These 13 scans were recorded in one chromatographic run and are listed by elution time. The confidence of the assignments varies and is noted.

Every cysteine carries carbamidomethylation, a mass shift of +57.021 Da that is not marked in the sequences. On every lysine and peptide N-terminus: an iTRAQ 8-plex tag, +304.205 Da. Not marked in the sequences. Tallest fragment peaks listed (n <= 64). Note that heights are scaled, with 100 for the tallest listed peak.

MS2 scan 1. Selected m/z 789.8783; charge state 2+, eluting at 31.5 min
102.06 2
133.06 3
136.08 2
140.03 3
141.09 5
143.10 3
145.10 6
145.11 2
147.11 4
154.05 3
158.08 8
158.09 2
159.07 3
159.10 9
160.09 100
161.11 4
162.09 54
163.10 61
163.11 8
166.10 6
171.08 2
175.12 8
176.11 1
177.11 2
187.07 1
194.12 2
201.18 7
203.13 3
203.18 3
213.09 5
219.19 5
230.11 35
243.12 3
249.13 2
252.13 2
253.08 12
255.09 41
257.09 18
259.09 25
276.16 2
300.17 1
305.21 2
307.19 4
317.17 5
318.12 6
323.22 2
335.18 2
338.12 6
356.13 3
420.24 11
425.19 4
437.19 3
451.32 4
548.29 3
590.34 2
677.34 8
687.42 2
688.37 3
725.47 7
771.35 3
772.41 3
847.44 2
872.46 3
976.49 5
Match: DGAELGEAGGSTPN (confidence 75%)
Peak assignments: 230.11 = y2 | 420.24 = b1 | 677.34 = b4 | 213.09 = y2-17 | 976.49 = b7 | 133.06 = y1 | 772.41 = b5-18 | 548.29 = b3 | 305.21 = cleaved tag | 847.44 = b6 | 102.06 = imm. E

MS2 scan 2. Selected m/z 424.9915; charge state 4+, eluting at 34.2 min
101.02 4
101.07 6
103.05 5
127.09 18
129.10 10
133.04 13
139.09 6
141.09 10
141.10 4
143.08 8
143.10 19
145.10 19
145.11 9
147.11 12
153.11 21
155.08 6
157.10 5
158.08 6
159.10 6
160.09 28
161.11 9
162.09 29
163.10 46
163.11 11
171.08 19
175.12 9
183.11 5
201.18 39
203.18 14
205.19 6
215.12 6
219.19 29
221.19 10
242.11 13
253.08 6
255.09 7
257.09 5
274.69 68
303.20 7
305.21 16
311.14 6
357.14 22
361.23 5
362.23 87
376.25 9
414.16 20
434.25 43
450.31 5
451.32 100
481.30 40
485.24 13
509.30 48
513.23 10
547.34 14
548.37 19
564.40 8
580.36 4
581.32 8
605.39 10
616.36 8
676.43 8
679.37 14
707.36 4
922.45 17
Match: GFP(ox)GADGVAGPK (confidence 75%)
Peak assignments: 451.32 = y1 | 362.23 = b1 | 274.69 = y2(2+) | 509.30 = b2 | 481.30 = a2 | 357.14 = internal-P(ox)GAD | 414.16 = internal-P(ox)GADG | 548.37 = y2 | 922.45 = b7 | 305.21 = cleaved tag | 679.37 = b4 | 242.11 = internal-P(ox)GA | 605.39 = y3 | 676.43 = y4 | 303.20 = y3(2+)

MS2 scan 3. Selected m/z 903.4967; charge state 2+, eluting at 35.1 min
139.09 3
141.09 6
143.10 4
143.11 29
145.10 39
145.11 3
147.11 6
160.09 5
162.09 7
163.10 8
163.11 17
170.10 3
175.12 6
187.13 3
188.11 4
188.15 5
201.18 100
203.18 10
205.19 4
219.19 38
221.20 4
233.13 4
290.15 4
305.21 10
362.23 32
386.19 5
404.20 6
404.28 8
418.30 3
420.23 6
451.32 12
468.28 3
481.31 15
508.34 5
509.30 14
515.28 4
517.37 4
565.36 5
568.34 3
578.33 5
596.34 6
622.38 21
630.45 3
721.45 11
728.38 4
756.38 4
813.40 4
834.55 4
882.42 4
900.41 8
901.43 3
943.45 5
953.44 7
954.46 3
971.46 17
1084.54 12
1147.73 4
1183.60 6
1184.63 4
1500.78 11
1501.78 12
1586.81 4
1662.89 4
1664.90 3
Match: GFSCGSAIVGGGK picked at isotope +1 (confidence 99%)
Mods: only the fixed ones | Matched intensity: 34% | Backbone bonds with an ion: 12 of 12 | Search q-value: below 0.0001 | From protein: Keratin, type II cytoskeletal 4 (KRT4, P19013)
Peak assignments: 362.23 = b1 | 622.38 = y4 | 971.46 = b7 | 481.31 = a2 | 509.30 = b2 | 451.32 = y1 | 1084.54 = b8 | 721.45 = y5 | 305.21 = cleaved tag | 900.41 = b6 | 953.44 = b7-18 | 596.34 = b3 | 1183.60 = b9 | 565.36 = y3 | 508.34 = y2 | 578.33 = b3-18 | 834.55 = y6 | 882.42 = b6-18 | 756.38 = b4 | 813.40 = b5 | 728.38 = a4 | 568.34 = a3

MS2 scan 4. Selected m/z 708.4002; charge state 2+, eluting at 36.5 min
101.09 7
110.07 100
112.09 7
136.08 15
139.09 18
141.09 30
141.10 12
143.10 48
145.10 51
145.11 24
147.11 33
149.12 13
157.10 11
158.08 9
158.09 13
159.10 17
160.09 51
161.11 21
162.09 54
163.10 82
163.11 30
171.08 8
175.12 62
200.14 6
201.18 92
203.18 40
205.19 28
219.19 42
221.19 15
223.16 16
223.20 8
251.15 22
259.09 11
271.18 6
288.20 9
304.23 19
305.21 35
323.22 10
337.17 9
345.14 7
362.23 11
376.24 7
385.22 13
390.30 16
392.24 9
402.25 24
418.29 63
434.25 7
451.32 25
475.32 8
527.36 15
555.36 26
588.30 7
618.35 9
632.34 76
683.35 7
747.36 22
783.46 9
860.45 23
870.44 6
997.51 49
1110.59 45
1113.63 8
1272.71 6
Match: LHIDTENLR picked at isotope +1 (confidence 99%)
Mods: only the fixed ones | Matched intensity: 35% | Backbone bonds with an ion: 7 of 8 | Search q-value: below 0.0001 | From protein: Sarcolemmal membrane-associated protein (SLMAP, Q14BN4)
Peak assignments: 110.07 = imm. H | 632.34 = y5 | 418.29 = b1 | 175.12 = y1 | 997.51 = y8 | 555.36 = b2 | 402.25 = y3 | 860.45 = y7 | 747.36 = y6 | 390.30 = a1 | 527.36 = a2 | 385.22 = y3-17 | 158.09 = y1-17 | 288.20 = y2 | 392.24 = b4(2+) | 783.46 = b4 | 112.09 = imm. R-17 | 345.14 = internal-TEN | 271.18 = y2-17

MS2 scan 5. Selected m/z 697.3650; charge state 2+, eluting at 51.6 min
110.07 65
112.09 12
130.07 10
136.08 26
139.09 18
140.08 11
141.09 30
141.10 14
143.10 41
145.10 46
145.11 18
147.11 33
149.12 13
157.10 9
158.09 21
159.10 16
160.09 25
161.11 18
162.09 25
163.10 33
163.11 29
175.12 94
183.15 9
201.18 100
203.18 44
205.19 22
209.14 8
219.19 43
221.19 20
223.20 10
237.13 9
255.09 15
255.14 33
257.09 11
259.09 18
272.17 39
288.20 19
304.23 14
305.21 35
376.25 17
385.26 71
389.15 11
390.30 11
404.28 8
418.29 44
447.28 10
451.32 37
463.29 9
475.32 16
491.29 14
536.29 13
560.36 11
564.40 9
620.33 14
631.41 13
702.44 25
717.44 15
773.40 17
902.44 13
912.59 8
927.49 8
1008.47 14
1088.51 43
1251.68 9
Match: WELCDIPR picked at isotope +1 (confidence 98%)
Mods: only the fixed ones | Matched intensity: 24% | Backbone bonds with an ion: 5 of 7 | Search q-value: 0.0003 | From protein: Plasminogen (PLG, P00747)
Peak assignments: 175.12 = y1 | 385.26 = y3 | 272.17 = y2 | 255.14 = y2-17 | 158.09 = y1-17 | 773.40 = y6 | 1008.47 = b5 | 491.29 = b1 | 620.33 = b2 | 902.44 = y7 | 112.09 = imm. R-17 | 389.15 = internal-LCD | 463.29 = a1

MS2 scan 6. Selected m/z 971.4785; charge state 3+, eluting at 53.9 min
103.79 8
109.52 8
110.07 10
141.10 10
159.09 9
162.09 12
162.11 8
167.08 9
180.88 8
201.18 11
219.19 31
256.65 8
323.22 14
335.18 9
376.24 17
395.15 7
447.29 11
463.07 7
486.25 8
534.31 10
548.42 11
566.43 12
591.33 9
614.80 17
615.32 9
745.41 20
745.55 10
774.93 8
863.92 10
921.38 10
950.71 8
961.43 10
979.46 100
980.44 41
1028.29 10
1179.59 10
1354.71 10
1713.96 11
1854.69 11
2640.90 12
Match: AASGPGPEQEASFTVTVPPSEGSSYR (confidence 60%)
Peak assignments: 979.46 = y9 | 745.41 = b6 | 376.24 = b1 | 447.29 = b2 | 961.43 = y9-18 | 534.31 = b3 | 591.33 = b4 | 395.15 = internal-GSSY

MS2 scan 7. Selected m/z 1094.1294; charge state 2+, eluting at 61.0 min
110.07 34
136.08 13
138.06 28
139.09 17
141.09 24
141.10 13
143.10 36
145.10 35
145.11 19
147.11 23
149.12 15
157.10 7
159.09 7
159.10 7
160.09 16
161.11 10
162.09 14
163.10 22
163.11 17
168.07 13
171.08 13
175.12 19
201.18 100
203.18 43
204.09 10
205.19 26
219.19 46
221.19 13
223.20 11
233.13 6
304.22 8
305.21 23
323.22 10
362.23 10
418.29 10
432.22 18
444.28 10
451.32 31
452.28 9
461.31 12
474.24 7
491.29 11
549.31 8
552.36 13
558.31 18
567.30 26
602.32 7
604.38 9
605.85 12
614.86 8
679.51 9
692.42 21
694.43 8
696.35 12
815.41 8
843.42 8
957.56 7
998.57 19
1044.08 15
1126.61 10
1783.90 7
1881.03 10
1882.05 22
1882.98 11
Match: RPWNVASLIYETK picked at isotope +2 (confidence 70%)
Peak assignments: 451.32 = y1 | 305.21 = cleaved tag | 558.31 = b7(2+) | 552.36 = y2 | 136.08 = imm. Y | 605.85 = b8-18(2+) | 461.31 = b1 | 614.86 = b8(2+) | 549.31 = b7-18(2+) | 159.09 = imm. W | 957.56 = b5

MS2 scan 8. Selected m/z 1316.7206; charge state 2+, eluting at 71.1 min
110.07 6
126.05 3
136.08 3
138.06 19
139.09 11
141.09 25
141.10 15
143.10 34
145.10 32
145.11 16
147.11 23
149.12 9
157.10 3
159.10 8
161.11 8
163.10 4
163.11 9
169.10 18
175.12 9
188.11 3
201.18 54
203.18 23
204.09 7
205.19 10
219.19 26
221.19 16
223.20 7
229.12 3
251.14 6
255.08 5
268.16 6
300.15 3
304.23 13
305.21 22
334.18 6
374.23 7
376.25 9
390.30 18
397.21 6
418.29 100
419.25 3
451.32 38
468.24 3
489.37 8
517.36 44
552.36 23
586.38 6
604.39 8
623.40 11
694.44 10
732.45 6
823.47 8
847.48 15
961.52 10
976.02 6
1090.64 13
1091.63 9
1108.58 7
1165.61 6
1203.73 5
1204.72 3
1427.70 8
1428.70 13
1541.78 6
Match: LVSQDNFGFDLPAVEAATK picked at isotope +2 (confidence 99%)
Mods: only the fixed ones | Matched intensity: 45% | Backbone bonds with an ion: 15 of 18 | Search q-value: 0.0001 | From protein: Spectrin beta chain, non-erythrocytic 1 (SPTBN1, Q01082)
Peak assignments: 418.29 = b1 | 517.36 = b2 | 451.32 = y1 | 552.36 = y2 | 305.21 = cleaved tag | 390.30 = a1 | 847.48 = b5 | 1090.64 = y8 | 1428.70 = b10 13C | 623.40 = y3 | 694.44 = y4 | 961.52 = b6 | 489.37 = a2 | 604.39 = b3 | 1427.70 = b10 | 823.47 = y5 | 1108.58 = b7 | 1165.61 = b8 | 732.45 = b4 | 397.21 = internal-DLPA | 268.16 = internal-PAV | 586.38 = b3-18 | 1203.73 = y9 | 468.24 = internal-PAVEA | 300.15 = internal-AVE

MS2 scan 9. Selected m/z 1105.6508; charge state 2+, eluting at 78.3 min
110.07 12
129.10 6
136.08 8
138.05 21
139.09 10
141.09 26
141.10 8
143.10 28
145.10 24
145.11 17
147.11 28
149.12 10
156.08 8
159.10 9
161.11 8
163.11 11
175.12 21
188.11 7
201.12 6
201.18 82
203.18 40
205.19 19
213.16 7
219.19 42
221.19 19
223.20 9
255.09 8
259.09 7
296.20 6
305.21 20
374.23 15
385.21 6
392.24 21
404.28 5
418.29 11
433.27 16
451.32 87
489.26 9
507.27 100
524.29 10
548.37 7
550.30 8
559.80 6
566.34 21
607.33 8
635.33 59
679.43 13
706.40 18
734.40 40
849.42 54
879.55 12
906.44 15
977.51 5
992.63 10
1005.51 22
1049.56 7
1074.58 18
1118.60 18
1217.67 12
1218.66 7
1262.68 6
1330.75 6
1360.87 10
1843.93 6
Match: SDQVN(deam)GVLVLSLLDK picked at isotope +1 (confidence 90%)
Mods: deamidation on N5 | Matched intensity: 49% | Backbone bonds with an ion: 13 of 14 | From protein: Caveolae-associated protein 1 (CAVIN1, Q6NZI2)
Peak assignments: 507.27 = b2 | 451.32 = y1 | 635.33 = b3 | 849.42 = b5 | 734.40 = b4 | 1005.51 = b7 | 392.24 = b1 | 566.34 = y2 | 305.21 = cleaved tag | 706.40 = a4 | 1118.60 = b8 | 906.44 = b6 | 679.43 = y3 | 1217.67 = b9 | 879.55 = y5 | 1360.87 = y10 | 992.63 = y6 | 489.26 = b2-18 | 607.33 = a3 | 213.16 = internal-VL | 385.21 = internal-N(deam)GVL | 1330.75 = b10 | 201.12 = internal-LS | 977.51 = a7

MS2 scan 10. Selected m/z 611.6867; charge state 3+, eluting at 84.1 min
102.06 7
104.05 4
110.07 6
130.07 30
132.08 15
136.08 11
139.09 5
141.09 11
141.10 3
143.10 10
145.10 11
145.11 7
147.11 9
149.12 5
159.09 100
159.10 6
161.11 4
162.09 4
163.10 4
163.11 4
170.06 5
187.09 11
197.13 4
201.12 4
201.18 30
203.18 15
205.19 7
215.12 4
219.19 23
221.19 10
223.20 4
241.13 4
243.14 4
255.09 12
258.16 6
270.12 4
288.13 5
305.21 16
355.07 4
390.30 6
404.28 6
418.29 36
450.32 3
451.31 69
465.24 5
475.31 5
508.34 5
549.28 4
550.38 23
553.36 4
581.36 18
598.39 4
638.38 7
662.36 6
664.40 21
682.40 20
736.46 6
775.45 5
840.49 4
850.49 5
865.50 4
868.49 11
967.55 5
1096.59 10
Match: LYTWVEWVK picked at isotope +1 (confidence 99%)
Mods: only the fixed ones | Matched intensity: 52% | Backbone bonds with an ion: 8 of 8 | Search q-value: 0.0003 | From protein: Leucine--tRNA ligase, cytoplasmic (LARS1, Q9P2J5)
Peak assignments: 159.09 = imm. W | 451.31 = y1 | 418.29 = b1 | 550.38 = y2 | 664.40 = b3-18 | 682.40 = b3 | 581.36 = b2 | 305.21 = cleaved tag | 136.08 = imm. Y | 868.49 = b4 | 1096.59 = b6 | 102.06 = imm. E | 736.46 = y3 | 390.30 = a1 | 288.13 = internal-TW | 967.55 = b5 | 553.36 = a2 | 840.49 = a4 | 270.12 = internal-TW-18 | 865.50 = y4

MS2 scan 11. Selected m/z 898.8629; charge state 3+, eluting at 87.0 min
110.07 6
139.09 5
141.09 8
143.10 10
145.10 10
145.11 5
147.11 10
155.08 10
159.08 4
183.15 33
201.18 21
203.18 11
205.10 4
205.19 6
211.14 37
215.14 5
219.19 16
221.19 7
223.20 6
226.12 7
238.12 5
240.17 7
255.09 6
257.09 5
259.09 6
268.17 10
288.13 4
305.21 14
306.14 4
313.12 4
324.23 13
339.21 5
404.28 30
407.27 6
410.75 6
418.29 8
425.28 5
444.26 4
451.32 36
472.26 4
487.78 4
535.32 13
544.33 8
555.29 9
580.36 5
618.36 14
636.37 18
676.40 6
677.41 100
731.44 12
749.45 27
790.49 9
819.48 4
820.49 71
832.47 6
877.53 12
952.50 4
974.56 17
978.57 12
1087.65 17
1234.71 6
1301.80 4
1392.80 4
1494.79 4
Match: VMTIAPGLFGTPLLTSLPEK picked at isotope +1 (confidence 99%)
Mods: only the fixed ones | Matched intensity: 71% | Backbone bonds with an ion: 15 of 19 | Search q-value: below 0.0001 | From protein: 3-hydroxyacyl-CoA dehydrogenase type-2 (HSD17B10, Q99714)
Peak assignments: 677.41 = y3 | 820.49 = b5 | 211.14 = internal-PL | 451.32 = y1 | 183.15 = internal-PL-28 | 404.28 = b1 | 749.45 = b4 | 636.37 = b3 | 1087.65 = b8 | 974.56 = b7 | 305.21 = cleaved tag | 618.36 = b3-18 | 324.23 = internal-PLL | 535.32 = b2 | 731.44 = b4-18 | 877.53 = y5 | 978.57 = y6 | 155.08 = internal-PG | 268.17 = internal-PGL | 790.49 = y4 | 226.12 = internal-APG | 1234.71 = b9 | 339.21 = y3(2+) | 215.14 = internal-TI | 580.36 = y2 | 1392.80 = b11 | 472.26 = internal-PGLFG | 288.13 = internal-FGT-18 | 205.10 = internal-FG | 159.08 = internal-GT | 1301.80 = y9 | 306.14 = internal-FGT

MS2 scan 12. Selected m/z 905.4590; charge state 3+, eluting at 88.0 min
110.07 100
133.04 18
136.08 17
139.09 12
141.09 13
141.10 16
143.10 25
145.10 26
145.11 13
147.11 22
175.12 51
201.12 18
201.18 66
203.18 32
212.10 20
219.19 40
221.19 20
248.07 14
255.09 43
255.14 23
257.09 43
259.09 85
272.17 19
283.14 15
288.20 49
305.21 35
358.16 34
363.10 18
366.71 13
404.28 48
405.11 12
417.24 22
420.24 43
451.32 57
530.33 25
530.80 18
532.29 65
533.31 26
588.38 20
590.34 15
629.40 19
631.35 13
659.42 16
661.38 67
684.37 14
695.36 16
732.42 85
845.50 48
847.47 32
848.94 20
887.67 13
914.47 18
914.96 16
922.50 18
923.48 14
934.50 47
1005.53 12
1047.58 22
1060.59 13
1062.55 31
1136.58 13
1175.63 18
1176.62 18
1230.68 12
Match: DLQAICGISCDELSSMVLELR picked at isotope +1 (confidence 99%)
Mods: only the fixed ones | Matched intensity: 38% | Backbone bonds with an ion: 16 of 20 | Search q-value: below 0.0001 | From protein: Thrombospondin-1 (THBS1, P07996)
Peak assignments: 732.42 = b4 | 661.38 = b3 | 175.12 = y1 | 288.20 = y2 | 845.50 = b5 | 934.50 = y8 | 420.24 = b1 | 305.21 = cleaved tag | 358.16 = internal-DEL | 847.47 = y7 | 1062.55 = b7 | 530.33 = y4 | 1047.58 = y9 | 417.24 = y3 | 629.40 = y5 | 133.04 = imm. C(cam) | 1176.62 = y10 | 363.10 = internal-SCD | 1175.63 = b8 | 405.11 = internal-CDE | 1005.53 = b6

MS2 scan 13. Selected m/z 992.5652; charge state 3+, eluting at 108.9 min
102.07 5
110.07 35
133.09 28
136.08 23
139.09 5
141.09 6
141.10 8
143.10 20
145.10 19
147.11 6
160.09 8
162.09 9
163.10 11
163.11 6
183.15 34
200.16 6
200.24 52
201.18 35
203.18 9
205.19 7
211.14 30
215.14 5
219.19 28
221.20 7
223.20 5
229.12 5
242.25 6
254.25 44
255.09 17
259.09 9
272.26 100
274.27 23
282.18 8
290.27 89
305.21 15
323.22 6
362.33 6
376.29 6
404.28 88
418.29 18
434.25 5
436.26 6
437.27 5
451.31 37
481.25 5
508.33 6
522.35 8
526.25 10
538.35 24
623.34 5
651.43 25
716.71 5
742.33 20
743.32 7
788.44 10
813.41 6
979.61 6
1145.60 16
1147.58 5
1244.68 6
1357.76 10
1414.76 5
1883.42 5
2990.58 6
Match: VPTADLEDVLPLAEDITNILSK picked at isotope +1 (confidence 90%)
Mods: only the fixed ones | Matched intensity: 22% | Backbone bonds with an ion: 9 of 21 | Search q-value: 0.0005 | From protein: Vitamin D-binding protein (GC, P02774)
Peak assignments: 404.28 = b1 | 451.31 = y1 | 651.43 = y3 | 538.35 = y2 | 1145.60 = b8 | 788.44 = b5 | 526.25 = internal-PLAED | 1357.76 = b10 | 282.18 = internal-PLA | 376.29 = a1 | 979.61 = y6 | 1244.68 = b9

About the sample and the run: Derived from Homo sapiens. Tissue ground in liquid nitrogen, extracted in SDS/DTT/Tris buffer at 95 °C with sonication, tryptic digestion, iTRAQ labelling, LC-MS/MS on a Q Exactive. The sample was digested using trypsin. Analysis was carried out on Q Exactive.